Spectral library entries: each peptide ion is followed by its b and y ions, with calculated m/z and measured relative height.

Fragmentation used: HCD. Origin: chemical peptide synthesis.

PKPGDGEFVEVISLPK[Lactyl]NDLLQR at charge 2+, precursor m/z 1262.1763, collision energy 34
175.1190|33.64(y1) 226.1550|25.83(b2) 495.2562|9.26(b5)
529.3456|32.54(y4) 681.3203|8.44(b7) 758.4155|10.01(y6)
927.4570|8.92(b9) 1055.5844|100.00(y8) 1149.6024|21.31(y20^2)
1155.5681|10.17(b11) 1168.6685|21.08(y9) 1255.7004|65.53(y10)
1268.6521|8.94(b12) 1368.7845|49.66(y11) 1467.8529|28.83(y12)
1596.8955|39.04(y13) 1695.9640|9.50(y14)

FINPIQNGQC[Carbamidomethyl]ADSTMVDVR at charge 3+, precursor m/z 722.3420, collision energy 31
175.1190|62.06(y1) 195.1108|0.99(y3^2) 261.1598|35.16(b2)
274.1874|100.00(y2) 375.2027|43.51(b3) 389.2143|14.32(y3)
472.2554|27.29(b4) 488.2827|12.70(y4) 497.2371|17.87(y9^2)
585.3395|8.09(b5) 619.3232|26.00(y5) 641.2817|2.34(y11^2)
713.3981|23.94(b6) 720.3709|30.76(y6) 726.8139|0.97(y13^2)
807.4029|27.32(y7) 884.4625|5.13(b8) 895.9116|7.18(y16^2)
922.4299|17.30(y8) 993.4670|29.35(y9) 1153.4977|22.20(y10)
1172.5518|4.74(b10)

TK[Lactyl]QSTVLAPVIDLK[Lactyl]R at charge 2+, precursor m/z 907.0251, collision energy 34
175.1190|30.15(y1) 302.1711|46.07(b2) 375.2350|2.60(y2)
430.2296|23.90(b3) 488.3191|24.91(y3) 517.2617|5.05(b4)
549.3137|93.07(b10^2) 603.3461|6.97(y4) 716.4301|4.66(y5)
815.4985|2.83(y6) 912.5513|100.00(y7) 983.5884|67.38(y8)
1096.6725|91.26(y9) 1195.7408|28.15(y10) 1296.7886|22.30(y11)
1383.8206|39.67(y12) 1511.8792|24.38(y13)

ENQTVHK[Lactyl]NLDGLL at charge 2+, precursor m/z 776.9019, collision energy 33
132.1019|20.83(y1) 244.0928|21.57(b2) 245.1860|27.83(y2)
372.1514|9.44(b3) 455.2249|5.85(b7^2) 473.1991|6.05(b4)
512.2463|8.98(b8^2) 568.7884|9.52(b9^2) 626.3018|5.48(b10^2)
654.8126|9.07(b11^2) 709.3264|24.77(b6) 909.4424|31.03(b7)
981.5364|6.27(y8) 1023.4854|41.53(b8) 1136.5695|29.74(b9)
1181.6525|5.65(y10) 1308.6179|100.00(b11) 1421.7019|9.73(b12)

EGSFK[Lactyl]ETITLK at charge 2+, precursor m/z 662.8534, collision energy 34
147.1128|48.85(y1) 187.0713|9.25(b2) 260.1969|27.86(y2)
274.1034|11.38(b3) 361.2445|53.91(y3) 452.7711|10.39(y7^2)
474.3286|15.20(y4) 526.3054|7.24(y8^2) 575.3763|34.18(y5)
704.4189|100.00(y6) 904.5350|82.91(y7) 964.4622|28.08(b8)
1051.6034|19.73(y8) 1138.6354|11.08(y9)

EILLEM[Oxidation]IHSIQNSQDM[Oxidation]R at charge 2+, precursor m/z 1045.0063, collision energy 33
175.1190|73.63(y1) 243.1339|100.00(b2) 322.1544|63.09(y2)
356.2180|77.98(b3) 469.3021|18.18(b4) 598.3447|21.56(b5)
616.2778|13.55(y10^2) 745.3801|12.70(b6) 766.3148|18.73(y6)
894.3734|22.60(y7) 1007.4575|15.47(y8) 1082.5551|13.70(b9)
1094.4895|62.26(y9) 1231.5485|51.17(y10) 1344.6324|18.70(y11)

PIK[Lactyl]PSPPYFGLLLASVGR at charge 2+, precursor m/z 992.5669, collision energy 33
175.1190|2.13(y1) 211.1441|12.52(b2) 232.1404|1.85(y2)
331.2088|1.47(y3) 411.2602|62.70(b3) 418.2408|3.87(y4)
489.2780|4.01(y5) 508.3130|3.08(b4) 550.2947|0.39(b9^2)
595.3450|3.60(b5) 602.3621|3.95(y6) 646.8717|2.10(y12^2)
691.8896|0.26(b12^2) 692.3978|0.86(b6) 695.3981|43.92(y13^2)
715.4461|3.46(y7) 738.9141|0.95(y14^2) 787.4405|1.44(y15^2)
789.4505|0.90(b7) 828.5302|1.54(y8) 885.5516|9.27(y9)
887.4985|6.34(y16^2) 952.5139|0.36(b8) 1032.6200|6.85(y10)
1195.6833|4.20(y11) 1269.6877|0.30(b11) 1292.7361|15.45(y12)
1382.7719|0.36(b12) 1389.7889|36.35(y13) 1476.8209|10.85(y14)
1573.8737|100.00(y15) 1773.9897|2.38(y16)

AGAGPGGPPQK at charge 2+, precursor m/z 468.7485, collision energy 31
129.0659|41.36(b2) 147.1128|29.59(y1) 200.1030|25.12(b3)
257.1244|19.02(b4) 275.1714|4.48(y2) 340.6899|100.00(y7^2)
354.1772|2.00(b5) 369.2007|45.48(y8^2) 372.2242|10.06(y3)
404.7192|4.45(y9^2) 411.1987|5.98(b6) 433.2299|6.90(y10^2)
469.2769|89.26(y4) 526.2984|19.34(y5) 565.2729|0.90(b8)
583.3198|46.75(y6) 680.3726|83.69(y7) 737.3940|46.44(y8)
790.3842|2.32(b10) 808.4312|11.29(y9) 865.4526|9.20(y10)

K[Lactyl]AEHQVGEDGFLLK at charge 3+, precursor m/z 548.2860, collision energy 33
147.1128|36.33(y1) 187.1441|1.13(y3^2) 260.1969|32.76(y2)
269.6346|6.88(b4^2) 272.1605|10.44(b2) 333.6639|91.31(b5^2)
373.2809|18.92(y3) 383.1981|7.08(b6^2) 401.2031|14.01(b3)
411.7089|7.42(b7^2) 476.2302|3.67(b8^2) 489.2687|0.73(y9^2)
520.3494|5.70(y4) 533.7437|6.31(b9^2) 538.2620|58.74(b4)
553.2980|3.10(y10^2) 562.2543|14.40(b10^2) 577.3708|33.06(y5)
621.8275|10.30(y11^2) 666.3206|58.30(b5) 686.3488|6.31(y12^2)
692.3306|1.38(b12^2) 692.3978|38.79(y6) 721.8674|12.12(y13^2)
765.3890|17.43(b6) 821.4404|15.86(y7) 822.4105|11.01(b7)
878.4618|100.00(y8) 951.4531|4.66(b8) 977.5302|29.83(y9)
1066.4800|1.90(b9) 1105.5887|8.40(y10) 1123.5015|20.85(b10)
1270.5698|12.73(b11) 1383.6539|2.16(b12)

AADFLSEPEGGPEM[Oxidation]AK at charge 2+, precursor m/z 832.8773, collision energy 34
143.0815|10.51(b2) 147.1128|4.86(y1) 218.1499|2.12(y2)
258.1085|64.65(b3) 365.1853|6.89(y3) 405.1768|14.97(b4)
466.2131|5.38(y9^2) 518.2609|6.56(b5) 591.2807|10.65(y5)
605.2930|3.01(b6) 648.3021|6.51(y6) 705.3236|22.74(y7)
734.3356|3.35(b7) 831.3883|2.24(b8) 834.3662|5.00(y8)
931.4189|100.00(y9) 1017.4524|1.40(b10) 1060.4615|10.89(y10)
1147.4935|41.09(y11) 1260.5776|10.61(y12)

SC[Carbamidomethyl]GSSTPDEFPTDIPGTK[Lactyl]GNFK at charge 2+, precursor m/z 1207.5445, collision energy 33
147.1128|4.45(y1) 294.1812|5.02(y2) 305.0914|11.18(b3)
408.2242|3.33(y3) 465.2456|13.26(y4) 665.3617|10.39(y5)
747.3854|1.80(y13^2) 766.4094|5.62(y6) 823.4308|5.84(y7)
920.4836|100.00(y8) 1033.5676|14.29(y9) 1148.5946|4.26(y10)
1249.6423|3.57(y11) 1346.6951|23.11(y12) 1493.7634|3.55(y13)
1834.8857|2.90(y16)

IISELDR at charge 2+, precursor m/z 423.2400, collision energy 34
175.1190|41.70(y1) 227.1754|2.36(b2) 290.1459|0.75(y2)
314.2074|9.63(b3) 403.2299|14.71(y3) 443.2500|2.30(b4)
532.2725|100.00(y4) 619.3046|2.15(y5)

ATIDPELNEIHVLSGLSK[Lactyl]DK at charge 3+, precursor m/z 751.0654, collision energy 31
147.1128|37.52(y1) 173.0921|100.00(b2) 262.1397|9.46(y2)
286.1761|89.26(b3) 401.2031|7.22(b4) 460.2584|0.45(y8^2)
462.2558|5.07(y3) 549.2878|5.20(y4) 578.3220|1.92(y10^2)
617.3091|53.37(b11^2) 699.3854|1.67(y12^2) 719.3934|18.44(y6)
723.3854|1.95(b13^2) 756.4069|31.18(y13^2) 806.4254|29.42(y7)
812.9489|17.60(y14^2) 854.4254|5.16(b8) 877.4702|9.63(y15^2)
919.5095|28.64(y8) 925.9965|56.69(y16^2) 983.5100|20.73(y17^2)
1018.5779|11.74(y9) 1040.0520|0.81(y18^2) 1096.5521|1.12(b10)
1155.6368|17.36(y10) 1233.6110|1.06(b11) 1511.8064|0.88(y13)